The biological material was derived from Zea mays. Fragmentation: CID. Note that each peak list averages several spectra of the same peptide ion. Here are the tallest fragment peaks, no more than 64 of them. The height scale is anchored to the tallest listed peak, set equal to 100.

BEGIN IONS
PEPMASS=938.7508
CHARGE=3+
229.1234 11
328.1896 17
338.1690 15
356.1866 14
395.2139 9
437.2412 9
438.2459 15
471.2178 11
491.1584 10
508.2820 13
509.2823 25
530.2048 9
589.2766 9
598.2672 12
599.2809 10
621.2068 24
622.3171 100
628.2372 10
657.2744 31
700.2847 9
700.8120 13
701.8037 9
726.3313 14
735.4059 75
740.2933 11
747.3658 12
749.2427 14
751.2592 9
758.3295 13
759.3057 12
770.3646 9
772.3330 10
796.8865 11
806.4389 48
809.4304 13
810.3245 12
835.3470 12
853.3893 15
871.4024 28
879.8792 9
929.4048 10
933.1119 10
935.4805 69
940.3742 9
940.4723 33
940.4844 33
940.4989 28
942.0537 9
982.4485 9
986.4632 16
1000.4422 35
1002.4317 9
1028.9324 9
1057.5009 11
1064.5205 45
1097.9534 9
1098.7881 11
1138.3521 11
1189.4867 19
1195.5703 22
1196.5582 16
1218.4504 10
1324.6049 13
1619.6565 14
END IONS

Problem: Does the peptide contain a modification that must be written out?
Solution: Reportable modification: yes; carbamidomethylation on C13 and carbamidomethylation on C14.

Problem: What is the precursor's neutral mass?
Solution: 2813.231 Da, where the mass equals 3 times (m/z − 1.00728).

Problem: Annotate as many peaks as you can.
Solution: 328.1896 [a5+] | 338.1690 [y2+] | 356.1866 [b5+] | 395.2139 [y7-NH3++] | 437.2412 [y3+] | 471.2178 [b6+] | 508.2820 [y4+] | 589.2766 [y10-H2O++] | 622.3171 [y5+] | 657.2744 [b8+] | 735.4059 [y6+] | 740.2933 [b9-H2O+] | 758.3295 [b9+] | 806.4389 [y7+] | 853.3893 [b10-H2O+] | 871.4024 [b10+] | 935.4805 [y8+] | 982.4485 [b11-H2O+] | 1000.4422 [b11+] | 1028.9324 [y17++] | 1064.5205 [y9+] | 1195.5703 [y10+] | 1196.5582 [y10+ M+1] | 1324.6049 [y11+] | 1619.6565 [b16+]

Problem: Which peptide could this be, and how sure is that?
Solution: GGAAVDGETLEGC[+57.0215]C[+57.0215]LEMEEALNAVYR
Confidence: 99%